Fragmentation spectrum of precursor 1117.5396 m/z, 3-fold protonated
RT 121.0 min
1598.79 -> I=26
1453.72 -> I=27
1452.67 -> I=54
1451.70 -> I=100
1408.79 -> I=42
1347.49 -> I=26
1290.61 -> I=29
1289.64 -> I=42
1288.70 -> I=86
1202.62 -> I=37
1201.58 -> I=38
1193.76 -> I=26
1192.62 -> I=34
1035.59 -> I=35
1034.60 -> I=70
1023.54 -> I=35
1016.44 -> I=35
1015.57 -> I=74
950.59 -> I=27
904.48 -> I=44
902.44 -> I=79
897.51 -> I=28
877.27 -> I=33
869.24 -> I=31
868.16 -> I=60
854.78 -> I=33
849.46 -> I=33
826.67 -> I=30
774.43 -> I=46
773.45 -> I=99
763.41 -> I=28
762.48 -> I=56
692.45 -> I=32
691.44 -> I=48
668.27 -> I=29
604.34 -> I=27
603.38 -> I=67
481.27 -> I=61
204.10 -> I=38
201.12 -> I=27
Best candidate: RPLNPLASGQGTSEENTFYSWLEGLC[+125.0477]VEK (confidence 99%)
Modified residues: N-ethylmaleimide on C26
Formula: C148H224N38O49S
Mass error: +1.3 ppm
Share of listed intensity explained: 74%
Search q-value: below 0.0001
Protein: ERO1-like protein alpha (ERO1A, Q96HE7)
Position in protein: 216-244
Protein's organism: Homo sapiens
Precursor neutral mass: 3349.597 Da
Peak identities:
| m/z | ion |
|---|---|
| 603.38 | y4 |
| 773.45 | y6 |
| 902.44 | y7 |
| 1015.57 | y8 |
| 1201.58 | y9 |
| 1288.70 | y10 |
| 1451.70 | y11 |
| 1598.79 | y12 |
| 481.27 | b4 |
| 691.44 | b6 |
| 762.48 | b7 |
| 849.46 | b8 |
| 1034.60 | b10 |
| 1192.62 | b12 |
| 1408.79 | b14 |
| 826.67 | b16++ |
| 877.27 | b17++ |
| 950.59 | b18++ |
| 868.16 | b17-H2O++ |
| 604.34 | y4 isotope |
| 763.41 | b7 isotope |
| 774.43 | y6 isotope |
| 1016.44 | y8 isotope |
| 1035.59 | b10 isotope |
| 1193.76 | b12 isotope |
| 1452.67 | y11 isotope |

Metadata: Species in the dataset: Homo sapiens and Mus musculus. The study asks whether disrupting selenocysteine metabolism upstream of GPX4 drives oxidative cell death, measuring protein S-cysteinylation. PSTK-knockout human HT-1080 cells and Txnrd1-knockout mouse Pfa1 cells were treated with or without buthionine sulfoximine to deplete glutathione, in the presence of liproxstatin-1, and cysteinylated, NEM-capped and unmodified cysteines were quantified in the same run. Experimental condition: extract: in-gel tryptic digest. Protein digestion was performed with trypsin. Instrument: Orbitrap Fusion Lumos, HCD. Low-resolution MS/MS; allow 0.5 m/z on fragment masses.